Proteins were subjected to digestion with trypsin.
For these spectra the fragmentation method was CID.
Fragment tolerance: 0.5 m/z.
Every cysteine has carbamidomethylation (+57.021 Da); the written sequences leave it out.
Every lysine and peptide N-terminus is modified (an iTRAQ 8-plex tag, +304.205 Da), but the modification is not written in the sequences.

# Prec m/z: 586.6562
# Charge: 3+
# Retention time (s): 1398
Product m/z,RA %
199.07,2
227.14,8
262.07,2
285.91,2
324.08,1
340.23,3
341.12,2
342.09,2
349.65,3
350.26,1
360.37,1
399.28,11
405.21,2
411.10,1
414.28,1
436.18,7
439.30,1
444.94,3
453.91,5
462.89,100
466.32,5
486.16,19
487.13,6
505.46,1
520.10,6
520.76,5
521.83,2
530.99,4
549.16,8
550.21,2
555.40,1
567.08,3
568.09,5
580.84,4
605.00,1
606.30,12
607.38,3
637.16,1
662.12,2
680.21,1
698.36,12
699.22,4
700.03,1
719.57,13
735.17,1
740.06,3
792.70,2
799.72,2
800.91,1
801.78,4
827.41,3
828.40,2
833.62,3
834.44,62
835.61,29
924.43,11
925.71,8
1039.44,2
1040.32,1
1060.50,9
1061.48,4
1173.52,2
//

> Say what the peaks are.
262.07  y2 +SR
399.28  y3 +H
486.16  y4 +S
698.36  y6 +IV
349.65  y6²⁺
827.41  y7 +E
924.43  y8 +P
462.89  y8²⁺
1039.44  y9 +D
520.76  y9²⁺
436.18  b1 +M
549.16  b2 +L
606.30  b3 +G
719.57  b4 +L
834.44  b5 +D
466.32  b6²⁺ +P
1060.50  b7 +E
487.13  y4 13C
550.21  b2 13C
607.38  b3 13C
699.22  y6 13C
835.61  b5 13C
1040.32  y9 13C
1061.48  b7 13C

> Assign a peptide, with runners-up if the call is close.
MLGLDPEIVSHSR (99%)

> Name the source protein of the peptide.
Elongation factor 3A (YEF3, P16521), residues 881 to 893.

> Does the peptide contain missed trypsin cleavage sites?
None.

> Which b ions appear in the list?
b1, b2, b3, b4, b5, b6 and b7.

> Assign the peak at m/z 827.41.
For m/z 827.41, the assignment is y7: the last 7 residues (EIVSHSR), charge 1+.